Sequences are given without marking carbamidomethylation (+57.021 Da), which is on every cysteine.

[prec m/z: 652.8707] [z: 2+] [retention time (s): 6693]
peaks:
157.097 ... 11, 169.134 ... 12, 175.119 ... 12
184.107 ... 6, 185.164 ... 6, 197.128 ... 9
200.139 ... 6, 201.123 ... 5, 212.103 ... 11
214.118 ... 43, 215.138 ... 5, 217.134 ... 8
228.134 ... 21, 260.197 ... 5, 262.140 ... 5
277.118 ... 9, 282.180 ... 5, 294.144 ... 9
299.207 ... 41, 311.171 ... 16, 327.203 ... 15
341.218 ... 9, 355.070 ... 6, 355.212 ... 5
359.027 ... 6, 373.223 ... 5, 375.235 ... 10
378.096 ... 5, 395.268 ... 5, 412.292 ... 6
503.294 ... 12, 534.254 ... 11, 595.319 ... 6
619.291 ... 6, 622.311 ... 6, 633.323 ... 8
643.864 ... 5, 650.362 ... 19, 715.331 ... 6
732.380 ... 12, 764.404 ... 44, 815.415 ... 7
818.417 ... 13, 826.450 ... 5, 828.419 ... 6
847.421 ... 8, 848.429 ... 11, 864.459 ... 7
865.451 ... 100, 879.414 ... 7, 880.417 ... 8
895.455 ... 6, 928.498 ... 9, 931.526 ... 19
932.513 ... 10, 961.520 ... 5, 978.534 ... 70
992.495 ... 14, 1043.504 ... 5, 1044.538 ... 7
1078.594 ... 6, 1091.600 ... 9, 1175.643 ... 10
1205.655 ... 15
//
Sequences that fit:
1) VGGLLTNFQTVR: 99%
Mods: none; Elemental formula: C58H97N17O17; Monoisotopic mass: 1303.7248 Da; Matched intensity: 56%; Bond coverage: 10 of 11; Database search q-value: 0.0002; From protein: Small ribosomal subunit protein uS2 (rpsB, O67809); Location: 97-108; Protein's organism: Aquifex aeolicus; Precursor neutral mass: 1303.727 Da; Specificity: one end was not made by the enzyme; Residues whose order the peaks leave open: T10-V11
Ions assigned: 175.12 y1 | 375.24 y3 | 503.29 y4 | 650.36 y5 | 764.40 y6 | 865.45 y7 | 978.53 y8 | 1205.66 y11 | 157.10 b2 | 214.12 b3 | 327.20 b4 | 848.43 y7-NH3 | 299.21 a4 | 643.86 p-H2O++ | 197.13 LT-H2O internal | 201.12 TV internal | 215.14 LT internal | 228.13 GGL internal | 341.22 GGLL internal

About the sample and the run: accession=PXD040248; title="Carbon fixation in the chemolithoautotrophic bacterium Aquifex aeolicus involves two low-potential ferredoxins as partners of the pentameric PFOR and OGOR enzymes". The sample analysed here came from Aquifex aeolicus. The protein sample was treated with trypsin for digestion. Instrument: Q Exactive; fragmentation: HCD.